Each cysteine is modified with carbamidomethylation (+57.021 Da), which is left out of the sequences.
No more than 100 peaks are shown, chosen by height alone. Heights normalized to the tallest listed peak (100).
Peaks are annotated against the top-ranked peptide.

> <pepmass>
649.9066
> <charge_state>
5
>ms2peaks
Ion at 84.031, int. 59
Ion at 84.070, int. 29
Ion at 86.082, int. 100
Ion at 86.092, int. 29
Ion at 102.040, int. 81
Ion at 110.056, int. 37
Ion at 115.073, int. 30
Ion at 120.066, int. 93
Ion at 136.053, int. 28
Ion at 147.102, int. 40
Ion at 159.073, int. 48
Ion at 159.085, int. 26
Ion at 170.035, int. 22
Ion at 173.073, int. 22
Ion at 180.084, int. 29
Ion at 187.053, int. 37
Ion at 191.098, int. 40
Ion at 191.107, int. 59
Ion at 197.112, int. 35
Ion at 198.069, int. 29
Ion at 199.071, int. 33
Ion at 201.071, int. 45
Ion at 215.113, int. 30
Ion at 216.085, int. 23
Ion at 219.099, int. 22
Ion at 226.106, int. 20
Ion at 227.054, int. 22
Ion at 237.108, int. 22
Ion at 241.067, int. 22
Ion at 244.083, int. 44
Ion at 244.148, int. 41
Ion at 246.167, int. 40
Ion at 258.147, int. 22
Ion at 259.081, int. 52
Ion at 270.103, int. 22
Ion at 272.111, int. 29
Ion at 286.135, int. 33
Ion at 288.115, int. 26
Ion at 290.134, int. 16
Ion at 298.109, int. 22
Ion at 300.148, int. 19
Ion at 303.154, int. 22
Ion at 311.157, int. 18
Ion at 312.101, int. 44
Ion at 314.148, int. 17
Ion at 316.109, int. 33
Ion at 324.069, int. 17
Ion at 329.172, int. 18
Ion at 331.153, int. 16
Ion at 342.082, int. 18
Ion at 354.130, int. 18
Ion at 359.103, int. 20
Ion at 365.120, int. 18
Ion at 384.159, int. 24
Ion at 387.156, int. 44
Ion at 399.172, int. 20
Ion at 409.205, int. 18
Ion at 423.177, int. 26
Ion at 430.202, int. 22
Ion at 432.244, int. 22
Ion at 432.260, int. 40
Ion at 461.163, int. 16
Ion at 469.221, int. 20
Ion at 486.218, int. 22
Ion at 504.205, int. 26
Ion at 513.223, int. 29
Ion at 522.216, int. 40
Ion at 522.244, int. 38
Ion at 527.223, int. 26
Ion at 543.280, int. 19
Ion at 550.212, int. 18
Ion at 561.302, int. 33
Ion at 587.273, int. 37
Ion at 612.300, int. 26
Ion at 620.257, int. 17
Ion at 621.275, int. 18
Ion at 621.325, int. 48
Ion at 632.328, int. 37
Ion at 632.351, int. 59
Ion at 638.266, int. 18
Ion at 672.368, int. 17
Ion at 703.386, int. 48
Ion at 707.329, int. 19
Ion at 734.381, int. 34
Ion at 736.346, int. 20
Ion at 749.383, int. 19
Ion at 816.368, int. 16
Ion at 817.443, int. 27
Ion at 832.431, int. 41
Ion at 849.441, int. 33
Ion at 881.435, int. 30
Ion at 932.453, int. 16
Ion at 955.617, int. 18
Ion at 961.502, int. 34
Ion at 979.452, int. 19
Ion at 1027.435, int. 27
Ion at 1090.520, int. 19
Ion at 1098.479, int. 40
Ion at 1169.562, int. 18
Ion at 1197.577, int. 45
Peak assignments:
432.260 → y3
561.302 → y4
632.351 → y5
703.386 → y6
832.431 → y7
1027.435 → b9
1090.520 → y9
1098.479 → b10
Putative peptide: AFNEDPDTHAVIM(+15.99)IGEIGGTAEEEAAEWVK
Assignment confidence: toss-up, 60%
Other candidates: something else (toss-up, 40%)
Precursor neutral mass: 3244.497 Da

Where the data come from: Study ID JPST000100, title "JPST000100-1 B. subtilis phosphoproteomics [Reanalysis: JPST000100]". This sample is of Bacillus subtilis origin. Experimental condition: extract: phosphopeptide enrichment. Peptides were produced with trypsin as the protease. The mass spectrometer used for acquisition was TripleTOF 5600.